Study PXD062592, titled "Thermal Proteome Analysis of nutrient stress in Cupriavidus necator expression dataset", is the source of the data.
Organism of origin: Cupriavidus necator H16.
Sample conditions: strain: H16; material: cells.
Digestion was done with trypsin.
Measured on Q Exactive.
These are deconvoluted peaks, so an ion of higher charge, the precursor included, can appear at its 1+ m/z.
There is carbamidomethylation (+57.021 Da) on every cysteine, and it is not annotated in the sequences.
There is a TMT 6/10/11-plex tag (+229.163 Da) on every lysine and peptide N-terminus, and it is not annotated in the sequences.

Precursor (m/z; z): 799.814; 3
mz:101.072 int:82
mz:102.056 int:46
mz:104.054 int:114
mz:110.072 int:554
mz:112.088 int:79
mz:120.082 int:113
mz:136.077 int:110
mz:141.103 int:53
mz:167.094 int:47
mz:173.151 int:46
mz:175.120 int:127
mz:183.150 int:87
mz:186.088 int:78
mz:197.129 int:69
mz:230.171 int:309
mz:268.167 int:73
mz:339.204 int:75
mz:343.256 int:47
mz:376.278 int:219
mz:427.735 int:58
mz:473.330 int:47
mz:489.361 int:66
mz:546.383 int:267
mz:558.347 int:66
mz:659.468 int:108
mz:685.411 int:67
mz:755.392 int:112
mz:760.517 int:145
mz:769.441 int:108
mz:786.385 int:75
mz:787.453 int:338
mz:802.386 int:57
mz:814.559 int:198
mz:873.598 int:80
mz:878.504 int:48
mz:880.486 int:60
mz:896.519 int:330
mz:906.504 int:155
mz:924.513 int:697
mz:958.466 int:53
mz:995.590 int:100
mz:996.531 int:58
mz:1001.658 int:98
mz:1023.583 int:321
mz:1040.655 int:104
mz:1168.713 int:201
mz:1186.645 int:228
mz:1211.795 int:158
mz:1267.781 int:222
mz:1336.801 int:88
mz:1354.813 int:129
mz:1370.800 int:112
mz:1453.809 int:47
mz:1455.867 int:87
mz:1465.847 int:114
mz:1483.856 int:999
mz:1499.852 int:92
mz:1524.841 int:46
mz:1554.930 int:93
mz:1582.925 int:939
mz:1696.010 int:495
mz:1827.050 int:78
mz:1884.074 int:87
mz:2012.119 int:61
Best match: TLNQTHVYPLGALTLGLK
Chance of being right: 0.98
Modified residues: only the fixed ones; Formula: C105[13C]8H187N25[15N]2O29; Monoisotopic mass: 2396.4197 Da; Matched intensity: 46%; Bonds covered: 13 of 17; Measured neutral mass: 2396.420 Da
Interpreted peaks: y1 (376.278), y2 (489.361), y3 (546.383), y4 (659.468), y5 (760.517), y6 (873.598), y8 (1001.658), y10 (1211.795), b3 (558.347), b5 (787.453), b6 (924.513), b7 (1023.583), b8 (1186.645), b11 (1453.809), b12 (1524.841), b5-H2O (769.441), b6-H2O (906.504), a6 (896.519), a7 (995.590), int(PLG) (268.167), int(PLGA) (339.204), Q immonium (101.072), H immonium (110.072), Y immonium (136.077), intact tag (230.171)